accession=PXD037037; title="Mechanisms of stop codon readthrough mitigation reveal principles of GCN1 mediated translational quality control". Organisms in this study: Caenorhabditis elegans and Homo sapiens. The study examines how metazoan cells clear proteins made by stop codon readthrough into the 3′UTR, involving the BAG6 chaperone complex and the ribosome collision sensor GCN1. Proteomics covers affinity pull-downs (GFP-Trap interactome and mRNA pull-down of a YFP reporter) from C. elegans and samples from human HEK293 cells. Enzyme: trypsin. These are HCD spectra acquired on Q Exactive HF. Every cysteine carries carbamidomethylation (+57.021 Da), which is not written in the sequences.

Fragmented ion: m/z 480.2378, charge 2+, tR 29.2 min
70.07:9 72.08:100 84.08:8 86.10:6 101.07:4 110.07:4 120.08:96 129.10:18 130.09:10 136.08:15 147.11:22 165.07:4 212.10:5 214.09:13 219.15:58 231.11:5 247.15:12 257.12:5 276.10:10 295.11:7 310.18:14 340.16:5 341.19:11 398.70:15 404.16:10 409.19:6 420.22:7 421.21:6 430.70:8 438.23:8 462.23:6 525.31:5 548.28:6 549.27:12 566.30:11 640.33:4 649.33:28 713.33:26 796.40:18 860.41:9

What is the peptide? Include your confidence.
VFM(+15.99)QQYK [confident]

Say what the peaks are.
72.08 immonium V
84.08 immonium K-NH3
101.07 immonium Q
120.08 immonium F
129.10 y1-H2O
130.09 y1-NH3
136.08 immonium Y
147.11 y1
219.15 a2
247.15 b2
257.12 int. QQ
276.10 int. M(+15.99)Q
295.11 int. FM(+15.99)
310.18 y2
398.70 y6-CH4SO++
404.16 int. M(+15.99)QQ
420.22 y3-H2O
421.21 y3-NH3
430.70 y6++
438.23 y3
548.28 y4-H2O
549.27 y4-NH3
566.30 y4
649.33 y5-CH4SO
713.33 y5
796.40 y6-CH4SO
860.41 y6